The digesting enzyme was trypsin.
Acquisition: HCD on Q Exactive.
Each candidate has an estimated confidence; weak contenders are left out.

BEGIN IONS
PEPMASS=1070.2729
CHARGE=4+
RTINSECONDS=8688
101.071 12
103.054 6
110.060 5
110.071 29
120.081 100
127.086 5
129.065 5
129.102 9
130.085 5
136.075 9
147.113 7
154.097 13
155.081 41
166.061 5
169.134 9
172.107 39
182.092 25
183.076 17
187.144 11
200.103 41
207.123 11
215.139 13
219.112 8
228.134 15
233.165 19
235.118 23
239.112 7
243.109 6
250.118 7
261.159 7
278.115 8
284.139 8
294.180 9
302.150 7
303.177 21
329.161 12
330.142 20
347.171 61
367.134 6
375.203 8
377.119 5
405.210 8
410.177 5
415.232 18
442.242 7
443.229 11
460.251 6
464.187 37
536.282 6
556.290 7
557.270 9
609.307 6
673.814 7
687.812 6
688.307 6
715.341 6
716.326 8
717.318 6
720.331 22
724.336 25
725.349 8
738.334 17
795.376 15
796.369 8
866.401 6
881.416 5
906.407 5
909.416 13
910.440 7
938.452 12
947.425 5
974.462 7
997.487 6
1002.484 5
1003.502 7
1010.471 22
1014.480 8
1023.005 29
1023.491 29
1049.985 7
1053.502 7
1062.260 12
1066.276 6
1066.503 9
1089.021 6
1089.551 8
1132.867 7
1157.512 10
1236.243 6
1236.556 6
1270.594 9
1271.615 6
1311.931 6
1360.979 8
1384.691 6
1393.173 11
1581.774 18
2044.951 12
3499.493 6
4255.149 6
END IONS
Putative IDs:
1. QAFINYFAENGHTPVASSSLVPHNDPTLLFTNAGMNQFK [0.90]
PTMs: none; Chemical formula: C193H285N51O58S; Monoisotopic mass: 4277.0640 Da; Error: -0.4 ppm; Share of listed intensity explained: 68%; Backbone bonds with an ion: 13 of 38; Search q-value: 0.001; Order not shown by the fragments: Q1-A2, N5-V21, H23-L28, L29-F30, G34-M35, N36-Q37
What each peak is: 147.11 = y1 | 294.18 = y2 | 536.28 = y4 | 724.34 = y6 | 795.38 = y7 | 909.42 = y8 | 1010.47 = y9 | 974.46 = y17 2+ | 2044.95 = y18 | 1023.01 = y18 2+ | 200.10 = b2 | 347.17 = b3 | 460.25 = b4 | 1003.50 = b28 3+ | 129.10 = y1-H2O | 130.09 = y1-NH3 | 405.21 = y3-NH3 | 1014.48 = y18-NH3 2+ | 1384.69 = y26-NH3 2+ | 182.09 = b2-H2O | 183.08 = b2-NH3 | 329.16 = b3-H2O | 330.14 = b3-NH3 | 442.24 = b4-H2O | 443.23 = b4-NH3 | 556.29 = b5-H2O | 557.27 = b5-NH3 | 720.33 = b6-NH3 | 938.45 = b8-NH3 | 1066.50 = b9-H2O | 687.81 = b12-H2O 2+ | 688.31 = b12-NH3 2+ | 738.33 = b13-H2O 2+ | 1002.48 = b19-H2O 2+ | 101.07 = a1 | 172.11 = a2 | 129.07 = internal AG | 187.14 = internal TL-CO | 207.12 = internal PH-CO | 215.14 = internal TL | 219.11 = internal AF | 228.13 = internal IN | 233.17 = internal FI-CO | 235.12 = internal PH | 239.11 = internal HT | 243.11 = internal NQ | 250.12 = internal NY-CO | 261.16 = internal FI | 278.12 = internal NY | 367.13 = internal HND | 375.20 = internal FIN | 410.18 = internal NGHT | 464.19 = internal PHND | 110.07 = Imm-H | 120.08 = Imm-F | 136.08 = Imm-Y